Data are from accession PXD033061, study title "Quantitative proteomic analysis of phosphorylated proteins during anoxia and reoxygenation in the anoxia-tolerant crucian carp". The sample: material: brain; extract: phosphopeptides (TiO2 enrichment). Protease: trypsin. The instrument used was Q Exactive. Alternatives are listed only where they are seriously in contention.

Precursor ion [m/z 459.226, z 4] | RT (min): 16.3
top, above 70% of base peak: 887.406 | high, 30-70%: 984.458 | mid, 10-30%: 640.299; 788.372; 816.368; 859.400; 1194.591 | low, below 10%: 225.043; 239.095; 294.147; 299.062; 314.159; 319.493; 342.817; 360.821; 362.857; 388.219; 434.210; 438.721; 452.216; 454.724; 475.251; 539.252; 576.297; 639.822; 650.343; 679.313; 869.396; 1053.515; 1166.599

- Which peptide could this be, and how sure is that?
  #1 HRQPC(cam)HAPPLTSGTM(ox)K (confidence 99%)

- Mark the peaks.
  * 294.15 = y2 +M(ox)K
* 452.22 = y4 +GT
* 539.25 = y5 +S
* 640.30 = y6 +T
* 679.31 = b5
* 816.37 = b6 +H
* 887.41 = b7 +A
* 984.46 = b8 +P
* 1194.59 = b10 +PL
* 388.22 = y4-CH4SO
* 434.21 = y4-H2O
* 475.25 = y5-CH4SO
* 576.30 = y6-CH4SO
* 869.40 = b7-H2O
* 639.82 = b11-NH3^2
* 788.37 = a6
* 1166.60 = a10
* 454.72 = parent-H2O^4

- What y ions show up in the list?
  y2, y4, y5 and y6.

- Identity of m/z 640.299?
  Assignment for m/z 640.299: y6, i.e. the last 6 residues (TSGTMK), charge 1+.